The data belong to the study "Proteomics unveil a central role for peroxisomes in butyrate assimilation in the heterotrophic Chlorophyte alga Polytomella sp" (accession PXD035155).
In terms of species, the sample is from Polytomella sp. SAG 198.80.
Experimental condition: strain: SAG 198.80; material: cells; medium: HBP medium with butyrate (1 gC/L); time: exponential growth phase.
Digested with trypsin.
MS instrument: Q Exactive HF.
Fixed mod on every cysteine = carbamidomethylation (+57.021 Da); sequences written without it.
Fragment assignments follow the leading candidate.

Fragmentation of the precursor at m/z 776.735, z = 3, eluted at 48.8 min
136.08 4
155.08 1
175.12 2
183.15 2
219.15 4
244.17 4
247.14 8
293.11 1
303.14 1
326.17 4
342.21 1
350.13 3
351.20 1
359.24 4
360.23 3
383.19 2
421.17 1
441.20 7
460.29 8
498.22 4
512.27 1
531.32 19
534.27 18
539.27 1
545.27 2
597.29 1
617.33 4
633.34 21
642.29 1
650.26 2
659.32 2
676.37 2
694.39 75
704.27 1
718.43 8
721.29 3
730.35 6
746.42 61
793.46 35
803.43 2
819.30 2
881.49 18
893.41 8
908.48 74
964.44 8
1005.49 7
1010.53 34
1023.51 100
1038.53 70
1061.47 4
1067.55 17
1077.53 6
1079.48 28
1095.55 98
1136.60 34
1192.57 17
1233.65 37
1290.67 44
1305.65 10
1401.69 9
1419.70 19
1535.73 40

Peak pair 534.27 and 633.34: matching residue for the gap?
Spacing 99.07 -> valine (V), residue mass 99.07.

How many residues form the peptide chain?
Number of residues: 20.

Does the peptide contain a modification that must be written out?
The answer is no.

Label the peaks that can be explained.
175.12 y1 | 359.24 y3 | 460.29 y4 | 531.32 y5 | 694.39 y6 | 793.46 y7 | 908.48 y8 | 1023.51 y9 | 1136.60 y10 | 1233.65 y11 | 617.33 y11^2+ | 1290.67 y12 | 1419.70 y13 | 534.27 b4 | 633.34 b5 | 746.42 b6 | 1038.53 b8 | 1095.55 b9 | 1535.73 b13 | 1077.53 b19^2+ | 342.21 y3-17 | 676.37 y6-18 | 1005.49 y9-18 | 1401.69 y13-18 | 303.14 b2-17 | 539.27 b9-18^2+ | 718.43 a6 | 1010.53 a8 | 1067.55 a9 | 155.08 internal GP | 293.11 internal YE | 326.17 internal PLD | 350.13 internal YEG | 383.19 internal GPLD | 441.20 internal PLDD | 136.08 Y immonium

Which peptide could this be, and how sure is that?
YRVDVLYEGPLDDVYATAIR (0.99)

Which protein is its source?
Elongation factor Tu, chloroplastic (PPAR00522_LOCUS3207, A0A6U0UDS7, Polytomella parva), residues 351 to 370.

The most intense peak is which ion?
The signal at m/z 1023.51 is annotated y9: the last 9 residues (DDVYATAIR), charge 1+.